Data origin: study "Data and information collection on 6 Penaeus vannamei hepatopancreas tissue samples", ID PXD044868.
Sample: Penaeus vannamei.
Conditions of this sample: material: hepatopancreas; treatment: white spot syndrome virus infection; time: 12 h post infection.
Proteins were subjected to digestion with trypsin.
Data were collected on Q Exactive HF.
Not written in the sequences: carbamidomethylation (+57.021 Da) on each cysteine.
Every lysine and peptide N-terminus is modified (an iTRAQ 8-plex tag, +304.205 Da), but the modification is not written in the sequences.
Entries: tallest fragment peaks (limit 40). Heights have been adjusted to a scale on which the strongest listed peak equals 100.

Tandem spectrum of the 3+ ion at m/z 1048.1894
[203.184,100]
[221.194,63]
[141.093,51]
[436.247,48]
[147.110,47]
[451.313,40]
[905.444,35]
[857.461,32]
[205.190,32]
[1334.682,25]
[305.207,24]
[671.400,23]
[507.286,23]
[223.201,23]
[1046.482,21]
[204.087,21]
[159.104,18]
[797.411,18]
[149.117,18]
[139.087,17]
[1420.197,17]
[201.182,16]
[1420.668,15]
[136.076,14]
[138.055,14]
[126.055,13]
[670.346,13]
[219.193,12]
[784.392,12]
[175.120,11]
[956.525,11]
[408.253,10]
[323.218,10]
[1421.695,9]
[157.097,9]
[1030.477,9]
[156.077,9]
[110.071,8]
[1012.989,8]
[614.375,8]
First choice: MAYNFDKDTNSQYVGEGYK - highly likely, 90%
PTMs: only the fixed ones
Elemental formula: C119[13C]21H212N33[15N]3O43S
Intensity explained: 36%
Cleavages seen: 12 of 18
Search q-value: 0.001
Protein: Metalloendopeptidase (C7M84_016044, A0A423SP21)
Position in protein: 54-72
Peptide ends: one end was not made by the enzyme
Order not fixed by the main ion series: F5-D6, K7-D8, T9-N10, S11-Y13, G15-E16
Peak assignments:
m/z 436.247: b1
m/z 451.313: y1
m/z 857.461: y5
m/z 1334.682: y9
m/z 305.207: intact tag
m/z 671.400: y3
m/z 507.286: b2
m/z 1046.482: b6
m/z 797.411: b8++
m/z 136.076: imm Y
m/z 670.346: b3
m/z 784.392: b4
m/z 956.525: y6
m/z 408.253: a1
m/z 614.375: y2